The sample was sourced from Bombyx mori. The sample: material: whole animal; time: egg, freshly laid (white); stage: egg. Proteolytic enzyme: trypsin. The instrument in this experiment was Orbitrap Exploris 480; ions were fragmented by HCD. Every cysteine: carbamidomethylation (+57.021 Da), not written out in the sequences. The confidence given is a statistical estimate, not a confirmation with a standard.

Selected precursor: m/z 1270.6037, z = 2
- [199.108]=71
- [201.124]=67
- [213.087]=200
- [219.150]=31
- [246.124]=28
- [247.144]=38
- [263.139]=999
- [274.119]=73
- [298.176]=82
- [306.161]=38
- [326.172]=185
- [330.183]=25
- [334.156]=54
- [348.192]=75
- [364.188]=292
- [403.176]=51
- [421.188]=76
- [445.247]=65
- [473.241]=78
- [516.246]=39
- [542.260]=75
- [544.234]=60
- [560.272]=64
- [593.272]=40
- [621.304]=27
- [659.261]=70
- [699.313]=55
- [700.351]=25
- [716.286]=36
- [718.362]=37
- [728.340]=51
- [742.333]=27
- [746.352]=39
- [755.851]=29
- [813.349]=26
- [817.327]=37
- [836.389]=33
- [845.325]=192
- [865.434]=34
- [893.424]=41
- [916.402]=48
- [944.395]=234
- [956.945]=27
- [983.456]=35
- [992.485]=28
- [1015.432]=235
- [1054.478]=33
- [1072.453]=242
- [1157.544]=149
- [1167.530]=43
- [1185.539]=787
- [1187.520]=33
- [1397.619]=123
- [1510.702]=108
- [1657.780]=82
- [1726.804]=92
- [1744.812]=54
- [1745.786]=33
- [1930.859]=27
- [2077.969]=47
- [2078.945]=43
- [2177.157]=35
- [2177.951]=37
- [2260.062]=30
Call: MAFGHDGEVAGLPDIFSWFVTPF (prob. 99%)
Formula: C122H166N26O32S; Matched intensity: 88%; Bonds covered: 15 of 22; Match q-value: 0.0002; Protein: Low molecular mass lipoprotein 4 (LP4, Q00801); Location: 241-263
Labelled peaks: 199.108 internal-TP, 201.124 internal-VT, 213.087 internal-PD, 219.150 internal-FV-CO, 246.124 internal-SW-CO, 247.144 internal-FV, 263.139 y2, 274.119 internal-SW, 298.176 internal-VTP, 306.161 internal-WF-CO, 326.172 internal-LPD, 330.183 internal-IFS-H2O, 334.156 internal-WF, 348.192 internal-IFS, 364.188 y3, 403.176 internal-FSW-H2O, 421.188 internal-FSW, 445.247 y4-H2O, 473.241 internal-PDIF, 544.234 b5, 560.272 internal-PDIFS, 593.272 b12^2, 659.261 b6, 699.313 b14^2, 716.286 b7, 746.352 internal-PDIFSW, 755.851 b15^2, 817.327 a8, 845.325 b8, 916.402 a9, 944.395 b9, 956.945 b18-H2O^2, 1015.432 b10, 1072.453 b11, 1157.544 a12, 1167.530 b12-H2O, 1185.539 b12, 1397.619 b14, 1510.702 b15, 1657.780 b16, 1726.804 b17-H2O, 1744.812 b17, 2077.969 b19, 2260.062 b21-H2O